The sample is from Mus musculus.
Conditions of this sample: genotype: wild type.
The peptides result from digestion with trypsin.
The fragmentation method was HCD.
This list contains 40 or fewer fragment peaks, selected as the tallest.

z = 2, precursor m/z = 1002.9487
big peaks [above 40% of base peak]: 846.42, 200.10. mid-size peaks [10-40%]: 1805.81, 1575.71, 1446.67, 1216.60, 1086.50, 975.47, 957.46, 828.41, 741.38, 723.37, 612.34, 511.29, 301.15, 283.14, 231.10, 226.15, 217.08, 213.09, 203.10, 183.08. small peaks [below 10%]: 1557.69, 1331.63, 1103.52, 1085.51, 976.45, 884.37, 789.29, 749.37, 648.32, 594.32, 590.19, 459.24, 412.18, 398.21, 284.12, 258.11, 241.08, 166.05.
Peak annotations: 183.08: b2-NH3 | 200.10: b2 | 203.10: internal TE-CO | 213.09: internal TE-H2O | 217.08: y2-H2O | 226.15: internal PK | 231.10: internal TE | 258.11: internal QE | 283.14: b3-H2O | 284.12: b3-NH3 | 301.15: b3 | 398.21: internal PKGD | 412.18: b4-H2O | 511.29: internal PKGDL | 612.34: internal PKGDLT | 749.37: y7 | 789.29: b7 | 828.41: y8-H2O | 846.42: y8 | 884.37: b8-H2O | 957.46: y9-H2O | 975.47: y9 | 1085.51: y10-H2O | 1086.50: y10-NH3 | 1103.52: y10 | 1216.60: y11 | 1331.63: y12 | 1446.67: y13 | 1557.69: y14-H2O | 1575.71: y14 | 1805.81: y16
Proposed peptide: AQTEEDDLQEPKGDLTES (confidence 0.99)
Calculated monoisotopic mass: 2003.8807 Da; Precursor error: +1.1 ppm; Cleavages seen: 10 of 17; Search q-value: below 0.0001; Protein match: A-kinase anchor protein 12 (Akap12, Q9WTQ5); Organism: Mus musculus